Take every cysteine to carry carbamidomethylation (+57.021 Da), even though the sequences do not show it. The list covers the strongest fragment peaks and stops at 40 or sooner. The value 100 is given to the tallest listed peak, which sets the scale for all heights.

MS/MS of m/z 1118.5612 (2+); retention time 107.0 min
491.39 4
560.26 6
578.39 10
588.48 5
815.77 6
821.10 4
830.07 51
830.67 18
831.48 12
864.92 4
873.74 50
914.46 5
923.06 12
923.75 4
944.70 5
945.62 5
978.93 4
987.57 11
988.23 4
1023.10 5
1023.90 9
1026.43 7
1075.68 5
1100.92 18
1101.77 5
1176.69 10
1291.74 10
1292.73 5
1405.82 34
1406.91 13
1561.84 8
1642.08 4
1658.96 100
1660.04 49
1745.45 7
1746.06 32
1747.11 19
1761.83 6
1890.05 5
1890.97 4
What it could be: {"YVEVSPGVNDTMENLLQSIK": "high, 99%"}
PTMs: none
Chemical formula: C97H158N24O34S
Matched intensity: 83%
Cleavages seen: 14 of 19
Species: Saccharomyces cerevisiae
Measured neutral mass: 2235.108 Da
Order not fixed by the main ion series: Y1-V2, G7-V8, N14-L15, S18-K20
Matched peaks:
  588.48 y5+
  815.77 y7+
  944.70 y8+
  1075.68 y9+
  1176.69 y10+
  1291.74 y11+
  1405.82 y12+
  1561.84 y14+
  1658.96 y15+
  830.07 y15++
  1746.06 y16+
  873.74 y16++
  923.06 y17++
  987.57 y18++
  491.39 b4+
  578.39 b5+
  831.48 b8+
  945.62 b9+
  1761.83 b16+
  1890.05 b17+
  821.10 y15-H2O++
  560.26 b5-H2O+
  1406.91 y12+ M+1
  1660.04 y15+ M+1
  1747.11 y16+ M+1
  1890.97 b17+ M+1

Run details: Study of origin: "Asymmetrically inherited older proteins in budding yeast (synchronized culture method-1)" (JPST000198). The material is from Saccharomyces cerevisiae. The proteins had been digested by trypsin. The measurements were made on LTQ Orbitrap. MS2 resolution: low (0.5 m/z tolerance).